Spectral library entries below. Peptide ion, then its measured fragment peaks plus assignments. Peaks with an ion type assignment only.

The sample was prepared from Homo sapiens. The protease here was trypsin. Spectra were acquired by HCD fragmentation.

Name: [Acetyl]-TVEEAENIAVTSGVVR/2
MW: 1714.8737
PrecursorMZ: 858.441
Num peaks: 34
102.054 5 imm. E
116.071 12 a1
175.118 11 y1
201.087 5 int(EA)
215.139 36 a2
225.124 56 b2-H2O
243.135 17 b2
259.093 13 int(EE)
274.187 3 y2
312.120 5 int(EEA-H2O)
315.132 4 int(AEN)
330.131 14 int(EEA)
354.167 27 b3-H2O
372.176 7 b3
430.278 6 y4
444.175 5 int(EAEN)
459.173 6 int(EEAE)
483.208 30 b4-H2O
501.218 12 b4
517.309 12 y5
554.248 22 b5-H2O
572.262 8 b5
618.358 39 y6
683.293 11 b6-H2O
717.425 26 y7
788.463 100 y8
849.933 5 precursor-NH3²⁺
901.546 23 y9
910.414 14 b8-H2O
1015.589 44 y10
1144.634 40 y11
1215.670 31 y12
1344.726 19 y13
1473.756 30 y14
How sure: very high

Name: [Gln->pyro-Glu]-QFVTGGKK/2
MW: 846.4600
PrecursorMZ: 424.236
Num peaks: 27
120.080 7 imm. F
129.102 27 y1-H2O
130.086 6 y1-NH3
147.112 12 y1
173.127 7 int(VT-CO)
183.111 1 int(VT-H2O)
186.123 10 int(GK)
201.122 10 int(VT)
231.112 23 a2
236.646 2 y5-H2O²⁺
243.144 3 int(GGK)
245.651 6 y5²⁺
259.106 6 b2
275.206 2 y2
295.186 10 y6²⁺
330.180 11 a3
332.226 7 y3
344.190 6 int(TGGK)
358.174 10 b3
389.249 50 y4
405.212 2 int(FVTG)
415.231 6 precursor-H2O²⁺
441.211 2 b4-H2O
459.222 11 b4
472.285 8 y5-H2O
490.297 100 y5
589.364 19 y6
How sure: very high